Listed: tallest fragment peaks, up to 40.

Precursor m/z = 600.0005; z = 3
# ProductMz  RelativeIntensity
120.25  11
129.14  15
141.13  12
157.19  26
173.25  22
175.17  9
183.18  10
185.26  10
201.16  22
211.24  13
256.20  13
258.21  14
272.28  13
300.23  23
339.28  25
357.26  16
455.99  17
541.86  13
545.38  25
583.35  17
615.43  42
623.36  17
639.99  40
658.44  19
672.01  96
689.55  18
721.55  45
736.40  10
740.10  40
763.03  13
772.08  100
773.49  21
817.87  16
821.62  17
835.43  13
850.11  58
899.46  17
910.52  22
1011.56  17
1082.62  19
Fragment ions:
| m/z | ion |
|---|---|
| 175.17 | y_1 +R |
| 545.38 | y_5 |
| 658.44 | y_6 +I |
| 773.49 | y_7 +D |
| 910.52 | y_8 +H |
| 455.99 | y_8^2 |
| 1011.56 | y_9 +T |
| 1082.62 | y_10 +A |
| 541.86 | y_10^2 |
| 615.43 | y_11^2 +M[Oxidation] |
| 672.01 | y_12^2 +L |
| 721.55 | y_13^2 +V |
| 772.08 | y_14^2 +T |
| 821.62 | y_15^2 +V |
| 850.11 | y_16^2 +G |
| 157.19 | b_2 +VG |
| 256.20 | b_3 +V |
| 357.26 | b_4 +T |
| 763.03 | y_14-18^2 |
| 339.28 | b_4-18 |
| 129.14 | a_2 |
Best candidate: VGVTVLM[Oxidation]ATHDIGLISR
Reliability: near certain
Mods: oxidation on M7
Formula: C78H136N22O24S
Mass error: -1.2 ppm
Share of listed intensity explained: 65%
Bonds covered: 13 of 16
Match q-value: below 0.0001
Residues whose order the peaks leave open: G13-S16

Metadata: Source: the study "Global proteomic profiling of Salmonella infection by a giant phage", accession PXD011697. The sample: organism: Salmonella enterica serovar Typhimurium; material: cells; medium: M9CA medium with glucose. Protease for the digest: trypsin. MS used: Orbitrap Fusion Lumos. Expect fragment mass errors of up to 0.5 m/z.